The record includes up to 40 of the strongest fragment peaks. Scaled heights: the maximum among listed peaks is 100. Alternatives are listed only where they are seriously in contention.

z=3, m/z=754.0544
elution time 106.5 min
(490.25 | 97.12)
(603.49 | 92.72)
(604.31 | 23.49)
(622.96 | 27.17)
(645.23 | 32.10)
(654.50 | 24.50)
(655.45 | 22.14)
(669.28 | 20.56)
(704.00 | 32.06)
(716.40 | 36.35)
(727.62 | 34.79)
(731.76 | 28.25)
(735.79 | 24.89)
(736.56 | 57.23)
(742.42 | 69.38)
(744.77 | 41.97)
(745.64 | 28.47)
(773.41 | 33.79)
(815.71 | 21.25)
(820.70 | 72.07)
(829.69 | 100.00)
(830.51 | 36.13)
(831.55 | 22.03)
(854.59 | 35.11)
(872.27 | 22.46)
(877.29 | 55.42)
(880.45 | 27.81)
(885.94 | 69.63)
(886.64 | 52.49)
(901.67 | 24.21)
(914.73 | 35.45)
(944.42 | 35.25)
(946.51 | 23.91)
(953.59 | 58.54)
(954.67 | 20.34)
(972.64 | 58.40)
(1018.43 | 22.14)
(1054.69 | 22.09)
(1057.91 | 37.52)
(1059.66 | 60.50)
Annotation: 490.25 y5; 603.49 y6; 604.31 y6 13C; 654.50 y13++; 704.00 y14++; 716.40 y7; 744.77 b13++; 773.41 y8; 829.69 b15++; 854.59 b7; 885.94 b16++; 914.73 b17++; 944.42 y10; 953.59 b8; 954.67 b8 13C; 1054.69 b9; 1057.91 b20++; 1059.66 y11
ID: [Carbamidomethyl]-LKPEDTIVTFDNGGIIGDGNK
Assignment confidence: 0.60
Runners-up: LKPED[Carbamidomethyl]TIVTFDNGGIIGDGNK (0.10)
The peaks do not settle the modification site.

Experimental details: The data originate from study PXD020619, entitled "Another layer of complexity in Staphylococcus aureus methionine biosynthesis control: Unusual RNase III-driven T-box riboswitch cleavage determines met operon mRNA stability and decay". Sample species: Staphylococcus aureus subsp. aureus str. Newman. Proteolytic enzyme: trypsin. Spectra were acquired by CID fragmentation. Fragments were measured at unit resolution, so match them within 0.5 m/z.